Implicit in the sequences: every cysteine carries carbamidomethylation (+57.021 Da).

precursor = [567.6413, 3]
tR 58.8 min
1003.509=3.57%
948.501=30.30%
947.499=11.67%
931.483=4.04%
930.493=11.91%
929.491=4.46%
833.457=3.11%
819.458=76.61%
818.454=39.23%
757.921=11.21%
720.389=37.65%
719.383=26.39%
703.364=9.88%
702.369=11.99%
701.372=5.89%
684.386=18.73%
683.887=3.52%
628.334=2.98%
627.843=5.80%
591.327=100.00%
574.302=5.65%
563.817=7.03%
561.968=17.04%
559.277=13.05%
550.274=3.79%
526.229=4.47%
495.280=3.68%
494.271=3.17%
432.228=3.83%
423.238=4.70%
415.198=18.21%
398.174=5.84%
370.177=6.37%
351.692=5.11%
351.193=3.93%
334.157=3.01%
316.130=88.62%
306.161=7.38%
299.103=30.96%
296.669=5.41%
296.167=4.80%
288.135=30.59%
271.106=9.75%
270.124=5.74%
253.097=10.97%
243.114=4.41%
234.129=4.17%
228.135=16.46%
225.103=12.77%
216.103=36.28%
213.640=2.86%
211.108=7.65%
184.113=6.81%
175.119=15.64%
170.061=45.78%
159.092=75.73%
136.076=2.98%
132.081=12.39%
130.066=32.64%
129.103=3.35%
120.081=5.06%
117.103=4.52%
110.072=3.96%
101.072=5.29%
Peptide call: WFLQHRPQ(deam)VGYIR
Reliability: 80%
Lower-ranked matches: n/a
Measured neutral mass: 1699.902 Da
Fragment annotation: immonium Q at 101.072, immonium H at 110.072, immonium F at 120.081, immonium Y at 136.076, immonium W at 159.092, y1 at 175.119, a2 at 306.161, b2 at 334.157, y8^2+ at 495.280, parent-NH3^3+ at 561.968, y9^2+ at 563.817, y10^2+ at 627.843, y11^2+ at 684.386, y6-NH3 at 719.383, y12^2+ at 757.921, y7 at 833.457, b7-H2O at 947.499

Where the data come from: Sample organism: Homo sapiens. The sample: material: articular cartilage; clinical group: normal (Collins grade 0-1); treatment: no treatment; time: 21 days culture; medium: low-glucose phenol red-free DMEM. The peptides result from digestion with trypsin. The spectra come from Q Exactive HF-X, and fragmentation was by HCD.